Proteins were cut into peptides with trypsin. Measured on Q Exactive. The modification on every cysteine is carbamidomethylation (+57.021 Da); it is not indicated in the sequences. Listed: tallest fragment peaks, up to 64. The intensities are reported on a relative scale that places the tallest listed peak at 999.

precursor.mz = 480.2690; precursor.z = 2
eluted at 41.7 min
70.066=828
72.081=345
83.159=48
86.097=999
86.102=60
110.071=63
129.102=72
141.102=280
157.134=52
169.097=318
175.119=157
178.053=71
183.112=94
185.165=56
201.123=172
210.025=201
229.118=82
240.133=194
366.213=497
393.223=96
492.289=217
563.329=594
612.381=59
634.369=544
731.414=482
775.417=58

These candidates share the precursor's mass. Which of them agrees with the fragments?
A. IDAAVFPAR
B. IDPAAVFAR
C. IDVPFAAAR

B, namely IDPAAVFAR. Matched b and y ions by option: 4 for A, 8 for B and 4 for C.

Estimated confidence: very high
Peaks accounted for: 175.119 is y1 | 393.223 is y3 | 492.289 is y4 | 563.329 is y5 | 634.369 is y6 | 731.414 is y7 | 366.213 is y7++ | 229.118 is b2 | 201.123 is a2 | 141.102 is int PA-CO | 169.097 is int PA | 240.133 is int PAA | 70.066 is P immonium | 72.081 is V immonium | 86.097 is L/I immonium